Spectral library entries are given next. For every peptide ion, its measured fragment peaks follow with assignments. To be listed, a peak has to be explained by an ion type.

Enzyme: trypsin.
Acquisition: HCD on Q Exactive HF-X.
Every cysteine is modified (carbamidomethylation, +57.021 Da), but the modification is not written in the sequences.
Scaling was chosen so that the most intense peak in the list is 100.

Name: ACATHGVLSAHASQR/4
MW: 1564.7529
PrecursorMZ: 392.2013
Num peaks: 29
110.07 100 imm(H)
133.05 6 imm(C(cam))
175.12 16 y1
195.09 6 int. HG
204.08 23 a2
209.11 5 int. AH
232.08 19 b2
239.12 5 int. TH
299.66 32 y5²⁺
310.16 10 int. ATH
333.13 5 int. CAT
335.18 8 y6²⁺
378.70 12 y7²⁺
388.21 41 y11³⁺
390.22 26 y3
395.21 10 int. THGV
421.89 9 y12³⁺
422.23 10 y12³⁺ isotope
435.24 12 y8²⁺
445.58 17 y13³⁺
461.25 68 y4
484.77 6 y9²⁺
498.92 29 y14³⁺
513.29 25 y10²⁺
581.81 17 y11²⁺
598.31 14 y5
669.35 6 y6
756.39 17 y7
869.46 9 y8
Confidence: 99%

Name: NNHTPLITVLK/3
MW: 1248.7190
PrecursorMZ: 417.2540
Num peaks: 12
129.10 100 y1-H2O
130.09 31 y1-NH3
147.11 79 y1
260.20 75 y2
282.63 19 b5²⁺
359.27 33 y3
450.18 14 b4-NH3
460.32 96 y4
467.21 46 b4
573.41 49 y5
660.32 13 b6-NH3
677.34 36 b6
Confidence: 99%

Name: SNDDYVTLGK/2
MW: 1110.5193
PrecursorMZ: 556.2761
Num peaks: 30
129.10 79 y1-H2O
130.09 25 y1-NH3
136.08 47 imm(Y)
147.11 39 y1
174.09 17 a2
184.07 7 b2-H2O
185.06 38 b2-NH3
186.13 17 y2-H2O
187.11 10 y2-NH3
201.13 14 int. VT
202.09 66 b2
204.14 89 y2
215.14 8 int. TL
230.08 12 int. ND
300.09 28 b3-NH3
317.11 18 b3
317.22 53 y3
345.11 7 int. NDD
364.19 7 int. YVT
394.13 12 int. DDY
415.12 28 b4-NH3
418.27 100 y4
432.14 12 b4
517.34 65 y5
547.27 7 prec-H2O²⁺
547.77 9 prec-NH3²⁺
578.18 10 b5-NH3
680.41 54 y6
795.44 36 y7
910.46 61 y8
Confidence: 99%

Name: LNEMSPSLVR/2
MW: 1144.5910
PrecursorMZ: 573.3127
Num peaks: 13
104.05 27 imm(M)
175.12 28 y1
200.14 17 a2
211.11 25 b2-NH3
228.14 70 b2
274.19 11 y2
340.16 21 b3-NH3
357.18 33 b3
571.37 77 y5
658.40 100 y6
789.44 75 y7
918.48 68 y8
1032.53 16 y9
Confidence: 99%